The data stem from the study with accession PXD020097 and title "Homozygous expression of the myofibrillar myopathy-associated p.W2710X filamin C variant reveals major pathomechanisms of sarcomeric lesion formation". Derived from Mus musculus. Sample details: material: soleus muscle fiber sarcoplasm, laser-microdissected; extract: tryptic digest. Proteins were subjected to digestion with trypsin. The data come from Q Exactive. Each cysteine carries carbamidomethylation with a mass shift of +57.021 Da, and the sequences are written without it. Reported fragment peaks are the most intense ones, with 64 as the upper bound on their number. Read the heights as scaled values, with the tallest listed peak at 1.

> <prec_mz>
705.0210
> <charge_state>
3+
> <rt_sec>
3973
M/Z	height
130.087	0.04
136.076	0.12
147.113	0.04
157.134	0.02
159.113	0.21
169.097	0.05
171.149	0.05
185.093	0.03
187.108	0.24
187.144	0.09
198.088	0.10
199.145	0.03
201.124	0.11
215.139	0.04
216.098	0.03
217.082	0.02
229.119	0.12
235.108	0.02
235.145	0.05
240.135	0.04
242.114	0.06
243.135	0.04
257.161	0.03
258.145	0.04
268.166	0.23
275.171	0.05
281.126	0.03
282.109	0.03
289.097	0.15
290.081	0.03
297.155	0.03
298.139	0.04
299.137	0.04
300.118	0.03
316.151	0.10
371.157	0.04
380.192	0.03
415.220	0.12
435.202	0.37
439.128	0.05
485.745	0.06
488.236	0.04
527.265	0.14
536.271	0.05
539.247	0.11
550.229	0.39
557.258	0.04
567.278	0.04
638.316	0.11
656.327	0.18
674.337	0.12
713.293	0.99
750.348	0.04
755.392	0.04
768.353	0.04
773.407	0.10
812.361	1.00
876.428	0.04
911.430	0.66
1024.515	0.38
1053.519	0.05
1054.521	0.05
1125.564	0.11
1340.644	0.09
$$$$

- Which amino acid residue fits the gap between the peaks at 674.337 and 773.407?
  The two peaks differ by 99.070; this matches valine (V), residue mass 99.068.

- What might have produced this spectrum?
  1. VSVESTAVNTTLVVYDCQK (firm, 99%)

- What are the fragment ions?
  812.361: y6; 713.293: y5; 911.430: y7; 550.229: y4; 1024.515: y8; 435.202: y3; 187.108: b2; 268.166: b3-H2O; 159.113: a2; 656.327: b7-H2O; 289.097: int(CQ); 415.220: b4; 136.076: imm(Y); 674.337: b7; 229.119: int(VE); 1125.564: y9; 201.124: int(VE-CO); 773.407: b8; 198.088: int(NT-H2O); 316.151: int(SVE); 187.144: int(TL-CO); 1340.644: y11; 171.149: int(VV-CO); 275.171: y2; 169.097: b2-H2O; 439.128: int(YDC); 130.087: y1-NH3; 258.145: y2-NH3; 147.113: y1; 755.392: b8-H2O; 215.139: int(TL); 298.139: int(SVE-H2O); 257.161: y2-H2O; 199.145: int(VV); 216.098: int(NT); 217.082: int(ES)

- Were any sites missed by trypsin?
  No, none.

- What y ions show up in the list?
  y1, y2, y3, y4, y5, y6, y7, y8, y9 and y11.

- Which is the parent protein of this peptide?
  Titin (Ttn, A2ASS6), residues 21818 to 21836.

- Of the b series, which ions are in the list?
  b2, b4, b7 and b8.